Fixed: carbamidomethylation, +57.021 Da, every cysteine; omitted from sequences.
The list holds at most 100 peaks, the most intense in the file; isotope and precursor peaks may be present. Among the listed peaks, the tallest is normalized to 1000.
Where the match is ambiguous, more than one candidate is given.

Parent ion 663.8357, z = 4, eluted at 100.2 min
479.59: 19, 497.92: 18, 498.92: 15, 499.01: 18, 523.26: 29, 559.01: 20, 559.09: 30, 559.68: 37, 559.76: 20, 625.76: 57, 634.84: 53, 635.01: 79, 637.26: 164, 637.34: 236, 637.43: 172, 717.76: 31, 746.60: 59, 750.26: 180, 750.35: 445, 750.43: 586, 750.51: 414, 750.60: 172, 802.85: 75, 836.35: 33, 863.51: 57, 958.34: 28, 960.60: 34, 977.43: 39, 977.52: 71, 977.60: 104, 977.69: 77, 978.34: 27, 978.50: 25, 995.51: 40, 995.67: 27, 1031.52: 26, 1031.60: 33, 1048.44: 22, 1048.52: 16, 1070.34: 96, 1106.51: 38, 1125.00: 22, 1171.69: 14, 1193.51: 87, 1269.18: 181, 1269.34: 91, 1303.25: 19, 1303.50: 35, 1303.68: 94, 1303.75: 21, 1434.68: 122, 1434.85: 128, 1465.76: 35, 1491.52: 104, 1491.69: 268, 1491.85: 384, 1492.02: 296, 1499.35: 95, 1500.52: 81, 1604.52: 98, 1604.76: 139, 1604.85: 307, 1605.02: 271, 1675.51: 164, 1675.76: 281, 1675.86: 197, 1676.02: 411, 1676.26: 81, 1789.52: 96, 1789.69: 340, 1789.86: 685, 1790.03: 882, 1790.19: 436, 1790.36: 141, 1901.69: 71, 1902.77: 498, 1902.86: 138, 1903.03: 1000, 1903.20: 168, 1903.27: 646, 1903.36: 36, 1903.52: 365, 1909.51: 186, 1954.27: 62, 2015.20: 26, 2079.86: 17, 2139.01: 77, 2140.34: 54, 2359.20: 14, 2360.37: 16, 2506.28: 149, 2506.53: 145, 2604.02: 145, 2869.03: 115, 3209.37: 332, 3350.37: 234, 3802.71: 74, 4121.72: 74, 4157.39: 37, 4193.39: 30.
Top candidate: HKQPDWDAQGSAIGLANIINDNFK - 99%
Modified residues: none
Molecular formula: C117H178N34O37
Calculated monoisotopic mass: 2651.3092 Da
Matched intensity: 32%
Backbone bonds with an ion: 12 of 23
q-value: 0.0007
Source protein: DHHA1 domain protein (TS59_0170, A0AAE2JT28)
Residues: 25-48
Annotation:
523.26	y4+
559.68	b16+++
625.76	b11++
635.01	b18+++
637.34	y5+
717.76	b13++
746.60	b14++
750.43	y6+
802.85	b15++
836.35	b23+++
863.51	y7+
977.60	y8+
1031.60	y9-NH3+
1048.44	y9+
1106.51	b9+
1303.68	b12-H2O+
1434.85	b13+
1491.85	b14+
1604.85	b15+
1676.02	b16+
1790.03	b17+
1903.03	b18+
2359.20	b22+
2360.37	b22+ isotope
2506.28	b23+

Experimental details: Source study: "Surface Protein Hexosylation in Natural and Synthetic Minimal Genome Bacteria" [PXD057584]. The study's record names Mycoplasmoides genitalium G37 and Mycoplasma mycoides subsp. capri str. GM12. Sample conditions: strain: JCVI-Syn3A; material: membrane-enriched cell fraction; genotype: synthetic minimal genome; medium: SP4 medium with 3 mg/mL maltose; time: stationary phase; extract: trypsin/Lys-C digest, C18 cleanup. Protein digestion was performed with trypsin. Data acquired on LTQ Orbitrap Velos Pro. Fragment m/z values are accurate only to about 0.5.